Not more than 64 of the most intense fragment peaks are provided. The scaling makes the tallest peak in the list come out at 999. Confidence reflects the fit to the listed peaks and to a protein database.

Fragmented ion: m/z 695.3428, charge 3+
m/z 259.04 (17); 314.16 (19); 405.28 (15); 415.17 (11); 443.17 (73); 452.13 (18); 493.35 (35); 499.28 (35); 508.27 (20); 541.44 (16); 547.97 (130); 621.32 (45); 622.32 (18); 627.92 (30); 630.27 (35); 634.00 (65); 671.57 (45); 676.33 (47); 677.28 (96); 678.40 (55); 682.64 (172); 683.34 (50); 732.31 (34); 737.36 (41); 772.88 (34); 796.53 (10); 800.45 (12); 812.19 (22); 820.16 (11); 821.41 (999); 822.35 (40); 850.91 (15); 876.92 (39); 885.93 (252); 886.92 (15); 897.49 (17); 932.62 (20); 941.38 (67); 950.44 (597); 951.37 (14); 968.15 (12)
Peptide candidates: {"ALEEPAVDMLH[+57.0215]TVTDMVR": "20%", "ALEEPAVDMLHTVTD[+57.0215]MVR": "20%", "ALEEPAVDMLHTVTDM[+57.0215]VR": "10%", "ALEEPAVDM[+57.0215]LHTVTDMVR": "5%", "something unlisted": "45%"}
Measured neutral mass: 2083.007 Da
Marked peaks (first sequence): 443.17 is b4+; 508.27 is y8++; 547.97 is y14+++; 621.32 is y5+; 622.32 is y5+ iso1; 630.27 is y10++; 682.64 is b12++; 732.31 is b13++; 737.36 is y12++; 772.88 is y13++; 821.41 is y7+; 822.35 is y7+ iso1; 876.92 is y15-H2O++; 885.93 is y15++; 950.44 is y16++

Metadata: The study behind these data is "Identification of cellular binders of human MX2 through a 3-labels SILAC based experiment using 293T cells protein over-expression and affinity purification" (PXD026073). The biological source of the sample is Homo sapiens. Recorded for this sample: strain: 293T; material: cell lysate; extract: streptavidin affinity purification. The proteins had been digested by trypsin. Run on LTQ Orbitrap Velos. Expect fragment mass errors of up to 0.5 m/z.